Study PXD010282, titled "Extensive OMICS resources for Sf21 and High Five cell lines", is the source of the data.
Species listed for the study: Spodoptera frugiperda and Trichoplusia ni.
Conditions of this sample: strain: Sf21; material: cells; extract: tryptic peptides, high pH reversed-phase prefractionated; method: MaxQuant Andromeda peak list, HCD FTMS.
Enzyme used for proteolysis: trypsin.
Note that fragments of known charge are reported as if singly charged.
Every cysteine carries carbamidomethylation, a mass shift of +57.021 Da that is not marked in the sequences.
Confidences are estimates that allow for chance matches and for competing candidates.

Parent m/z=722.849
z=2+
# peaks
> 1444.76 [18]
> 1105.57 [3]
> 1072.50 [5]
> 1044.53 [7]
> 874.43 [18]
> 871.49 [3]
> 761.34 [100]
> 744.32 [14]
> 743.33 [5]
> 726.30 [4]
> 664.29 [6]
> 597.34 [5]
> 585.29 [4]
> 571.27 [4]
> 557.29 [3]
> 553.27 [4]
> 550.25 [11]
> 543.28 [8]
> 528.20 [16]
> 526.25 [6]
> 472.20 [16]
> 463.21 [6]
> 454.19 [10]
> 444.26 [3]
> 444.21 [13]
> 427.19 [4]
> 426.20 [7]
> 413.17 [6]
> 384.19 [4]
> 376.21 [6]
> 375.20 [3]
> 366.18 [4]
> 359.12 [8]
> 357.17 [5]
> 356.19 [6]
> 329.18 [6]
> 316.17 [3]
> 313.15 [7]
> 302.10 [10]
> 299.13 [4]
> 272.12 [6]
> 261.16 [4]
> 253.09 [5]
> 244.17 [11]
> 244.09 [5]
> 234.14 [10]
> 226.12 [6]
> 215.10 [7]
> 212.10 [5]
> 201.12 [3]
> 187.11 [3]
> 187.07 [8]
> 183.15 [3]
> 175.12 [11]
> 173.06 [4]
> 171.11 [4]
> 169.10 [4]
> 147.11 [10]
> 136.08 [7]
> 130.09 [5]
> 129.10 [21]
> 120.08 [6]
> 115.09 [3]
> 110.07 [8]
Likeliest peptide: VN(deam)GEGLIPNSNDSK
Chance of being right: 98%
Chemical formula: C59H97N17O25; Calculated mass: 1443.6842 Da; Matched intensity: 59%; Bonds covered: 10 of 13; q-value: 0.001; Precursor neutral mass: 1443.683 Da
What each peak is:
- 147.11: y1
- 234.14: y2
- 463.21: y4
- 550.25: y5
- 664.29: y6
- 761.34: y7
- 874.43: y8
- 1044.53: y10
- 215.10: b2
- 272.12: b3
- 571.27: b6
- 129.10: y1-18
- 130.09: y1-17
- 743.33: y7-18
- 744.32: y7-17
- 553.27: b6-18
- 187.11: a2
- 543.28: a6
- 171.11: int GL
- 173.06: int N(deam)G
- 187.07: int GE
- 212.10: int PN
- 244.09: int GEG
- 299.13: int PNS
- 302.10: int N(deam)GE
- 357.17: int GEGL
- 359.12: int N(deam)GEG
- 528.20: int PNSND